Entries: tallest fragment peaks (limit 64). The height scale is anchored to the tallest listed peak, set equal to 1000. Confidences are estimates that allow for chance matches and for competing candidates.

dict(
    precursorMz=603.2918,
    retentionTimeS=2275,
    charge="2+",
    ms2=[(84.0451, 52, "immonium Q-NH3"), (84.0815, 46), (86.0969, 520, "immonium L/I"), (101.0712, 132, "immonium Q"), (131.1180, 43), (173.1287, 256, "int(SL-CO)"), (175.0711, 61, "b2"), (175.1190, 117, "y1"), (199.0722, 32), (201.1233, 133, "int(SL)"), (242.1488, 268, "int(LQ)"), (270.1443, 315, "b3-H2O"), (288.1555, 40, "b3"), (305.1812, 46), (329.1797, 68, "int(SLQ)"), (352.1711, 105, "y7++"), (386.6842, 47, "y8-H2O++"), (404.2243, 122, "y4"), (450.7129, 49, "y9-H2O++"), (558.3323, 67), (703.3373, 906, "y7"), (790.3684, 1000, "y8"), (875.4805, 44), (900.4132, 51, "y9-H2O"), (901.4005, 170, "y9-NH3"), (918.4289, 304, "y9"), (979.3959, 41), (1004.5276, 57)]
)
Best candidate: SSLQSPSDASAR (confidence 99%)
Modified residues: none
Theoretical neutral mass: 1204.5684 Da
Cleavages seen: 6 of 11
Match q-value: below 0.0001
Species: Pseudomonas aeruginosa

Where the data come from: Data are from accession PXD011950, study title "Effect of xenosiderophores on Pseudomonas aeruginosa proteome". The origin of the sample is Pseudomonas aeruginosa PAO1. Conditions of this sample: strain: PAO1; material: cell lysate; medium: iron-starvation medium. The peptides come from proteins digested with trypsin. Data were collected on Q Exactive.